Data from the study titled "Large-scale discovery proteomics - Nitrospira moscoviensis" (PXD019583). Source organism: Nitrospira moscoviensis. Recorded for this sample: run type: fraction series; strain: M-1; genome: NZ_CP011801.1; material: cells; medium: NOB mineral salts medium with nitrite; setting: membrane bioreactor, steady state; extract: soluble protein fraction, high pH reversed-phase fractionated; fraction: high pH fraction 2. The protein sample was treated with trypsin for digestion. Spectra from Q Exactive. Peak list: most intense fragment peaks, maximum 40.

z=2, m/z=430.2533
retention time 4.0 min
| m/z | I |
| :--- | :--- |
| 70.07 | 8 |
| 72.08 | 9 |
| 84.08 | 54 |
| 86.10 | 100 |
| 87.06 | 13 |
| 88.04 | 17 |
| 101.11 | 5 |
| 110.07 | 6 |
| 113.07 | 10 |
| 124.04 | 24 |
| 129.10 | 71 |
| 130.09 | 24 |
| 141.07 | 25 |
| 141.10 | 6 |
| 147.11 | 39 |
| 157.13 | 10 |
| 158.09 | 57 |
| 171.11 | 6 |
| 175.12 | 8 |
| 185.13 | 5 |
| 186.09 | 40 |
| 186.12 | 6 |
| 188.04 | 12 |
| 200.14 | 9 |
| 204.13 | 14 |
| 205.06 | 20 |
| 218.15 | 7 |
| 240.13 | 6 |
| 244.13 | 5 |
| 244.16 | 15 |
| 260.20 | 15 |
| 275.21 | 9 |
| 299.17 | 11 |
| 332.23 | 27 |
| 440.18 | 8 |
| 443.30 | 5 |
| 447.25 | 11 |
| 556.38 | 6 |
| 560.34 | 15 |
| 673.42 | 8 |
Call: GM[Oxidation]VLAKPK
Confidence: secure, 99%
Modifications: oxidation on M2
Chemical formula: C38H70N10O10S
Calculated monoisotopic mass: 858.4997 Da
Matched intensity: 52%
Backbone bonds with an ion: 5 of 7
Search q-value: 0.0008
Neutral mass: 858.492 Da
Order not shown by the fragments: G1-M2, A5-K6
Labelled peaks: [(70.07, "Imm-P"), (72.08, "Imm-V"), (84.08, "Imm-K-NH3"), (86.10, "Imm-L/I"), (101.11, "Imm-K"), (129.10, "y1-H2O"), (130.09, "y1-NH3"), (141.07, "b2-CH4SO"), (147.11, "y1"), (205.06, "b2"), (240.13, "b3-CH4SO"), (244.16, "y2"), (443.30, "y4"), (556.38, "y5")]